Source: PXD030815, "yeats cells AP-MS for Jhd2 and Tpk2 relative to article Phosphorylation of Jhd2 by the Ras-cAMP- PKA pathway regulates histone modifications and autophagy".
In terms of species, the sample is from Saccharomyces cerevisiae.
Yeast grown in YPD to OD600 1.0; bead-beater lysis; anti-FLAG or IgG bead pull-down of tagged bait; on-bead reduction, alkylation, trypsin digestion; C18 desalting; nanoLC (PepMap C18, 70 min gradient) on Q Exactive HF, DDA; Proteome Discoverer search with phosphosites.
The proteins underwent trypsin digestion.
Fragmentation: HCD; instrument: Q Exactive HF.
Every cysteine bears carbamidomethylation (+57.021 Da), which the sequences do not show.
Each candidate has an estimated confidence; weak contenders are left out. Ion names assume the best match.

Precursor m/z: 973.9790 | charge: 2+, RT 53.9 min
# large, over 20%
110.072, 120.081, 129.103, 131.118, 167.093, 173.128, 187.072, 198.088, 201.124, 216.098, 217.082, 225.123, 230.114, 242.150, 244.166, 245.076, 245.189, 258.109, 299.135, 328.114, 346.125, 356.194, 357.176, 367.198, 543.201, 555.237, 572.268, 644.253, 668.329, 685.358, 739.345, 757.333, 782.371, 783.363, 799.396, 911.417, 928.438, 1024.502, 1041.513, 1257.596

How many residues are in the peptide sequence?
17 residues.

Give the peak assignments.
m/z 245.189: y2 +IL
m/z 242.150: b2 +LQ
m/z 356.194: b3 +N
m/z 572.268: b5 +TD
m/z 685.358: b6 +L
m/z 799.396: b7 +N
m/z 928.438: b8 +E
m/z 1041.513: b9 +L
m/z 1257.596: b11 +TD
m/z 225.123: b2-NH3
m/z 555.237: b5-NH3
m/z 668.329: b6-NH3
m/z 782.371: b7-NH3
m/z 911.417: b8-NH3
m/z 1024.502: b9-NH3
m/z 328.114: int TDE-H2O
m/z 346.125: int TDE
m/z 357.176: int LNE

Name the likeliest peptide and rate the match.
  LQNTDLNELTDETQSIL [0.99]